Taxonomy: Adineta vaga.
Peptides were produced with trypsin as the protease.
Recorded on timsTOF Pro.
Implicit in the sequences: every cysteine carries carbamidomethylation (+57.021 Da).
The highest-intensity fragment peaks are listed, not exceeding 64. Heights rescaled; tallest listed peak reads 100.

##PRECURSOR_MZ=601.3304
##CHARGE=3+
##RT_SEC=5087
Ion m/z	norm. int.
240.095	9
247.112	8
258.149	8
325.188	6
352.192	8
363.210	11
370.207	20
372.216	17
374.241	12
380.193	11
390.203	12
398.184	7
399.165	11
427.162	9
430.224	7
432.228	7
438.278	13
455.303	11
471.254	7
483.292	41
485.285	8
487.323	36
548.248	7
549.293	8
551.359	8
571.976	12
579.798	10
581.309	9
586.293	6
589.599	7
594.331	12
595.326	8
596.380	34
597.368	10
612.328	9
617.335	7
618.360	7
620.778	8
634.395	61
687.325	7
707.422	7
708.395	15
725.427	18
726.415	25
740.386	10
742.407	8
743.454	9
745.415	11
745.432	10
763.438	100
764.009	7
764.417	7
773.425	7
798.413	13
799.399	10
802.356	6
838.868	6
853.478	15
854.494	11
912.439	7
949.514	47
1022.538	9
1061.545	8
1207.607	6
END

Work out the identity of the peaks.
258.149 -> y2-NH3, 370.207 -> b3, 374.241 -> y3, 390.203 -> int(EFL), 483.292 -> b4, 487.323 -> y4, 595.326 -> p-H2O(3+), 596.380 -> b5, 634.395 -> y5, 708.395 -> b6-NH3, 725.427 -> b6, 745.432 -> y6-H2O, 763.438 -> y6, 853.478 -> b7, 949.514 -> y7, 1022.538 -> b8-NH3

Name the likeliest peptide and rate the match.
#1 LQQIIEQWEFLVQK, probability 0.99

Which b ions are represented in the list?
b3, b4, b5, b6 and b7.

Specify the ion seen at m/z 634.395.
That peak, m/z 634.395, is y5: the last 5 residues (FLVQK), charge 1+.

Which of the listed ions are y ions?
y3, y4, y5, y6 and y7.